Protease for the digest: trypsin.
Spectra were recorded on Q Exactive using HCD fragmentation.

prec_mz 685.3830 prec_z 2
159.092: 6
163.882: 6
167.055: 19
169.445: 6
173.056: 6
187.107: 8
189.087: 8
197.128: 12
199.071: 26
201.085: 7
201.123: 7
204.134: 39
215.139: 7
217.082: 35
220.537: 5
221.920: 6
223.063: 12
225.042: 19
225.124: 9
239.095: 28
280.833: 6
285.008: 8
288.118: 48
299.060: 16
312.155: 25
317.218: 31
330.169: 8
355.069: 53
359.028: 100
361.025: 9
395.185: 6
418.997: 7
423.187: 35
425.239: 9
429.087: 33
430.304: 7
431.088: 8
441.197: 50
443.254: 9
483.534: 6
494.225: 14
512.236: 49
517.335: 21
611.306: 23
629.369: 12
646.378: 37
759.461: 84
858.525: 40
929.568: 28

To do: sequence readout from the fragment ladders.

The neutral mass calculated from the precursor m/z 685.3830 and charge 2+ is 1368.751 Da.

y ions: C-terminus first, starting mass water plus a proton (19.018):
y2 204.134: +185.116 = a gap that fits G + K (order open)
y3 317.218: +113.084 = L/I
y4 430.304: +113.086 = L/I
y5 517.335: +87.031 = S
y6 646.378: +129.043 = E
y7 759.461: +113.083 = L/I
y8 858.525: +99.064 = V
y9 929.568: +71.043 = A
Beyond the last y ion, up to the whole peptide (MH+): 440.19 = residues not identified by this step

The b ions, taken from the N-terminus, build up from a proton (1.007):
b ion 225.124: +224.117 = residues not identified by this step
b ion 312.155: +87.031 = S
b ion 441.197: +129.042 = E
b ion 512.236: +71.039 = A
b ion 611.306: +99.070 = V

Reading, N- to C-terminus: <224.117>SEAVLESLL<185.116> (unresolved stretches are given as masses). L stands for leucine or isoleucine, which have the same mass.

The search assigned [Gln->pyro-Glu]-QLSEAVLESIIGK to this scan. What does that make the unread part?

Gap 224.117 -> [Gln->pyro-Glu]-QL (224.116)
Gap 185.116 -> GK (185.116)
Whole peptide: calculated 1368.750 Da, measured 1368.751.

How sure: secure, 99%
Ion assignments: 204.13 [y2], 317.22 [y3], 430.30 [y4], 517.34 [y5], 646.38 [y6], 759.46 [y7], 858.53 [y8], 929.57 [y9], 225.12 [b2], 312.16 [b3], 441.20 [b4], 512.24 [b5], 611.31 [b6], 187.11 [y2-NH3], 423.19 [b4-H2O], 494.23 [b5-H2O], 197.13 [a2], 189.09 [internal SE-CO], 199.07 [internal SE-H2O], 201.09 [internal EA], 201.12 [internal LS], 217.08 [internal SE], 288.12 [internal SEA], 330.17 [internal LSE]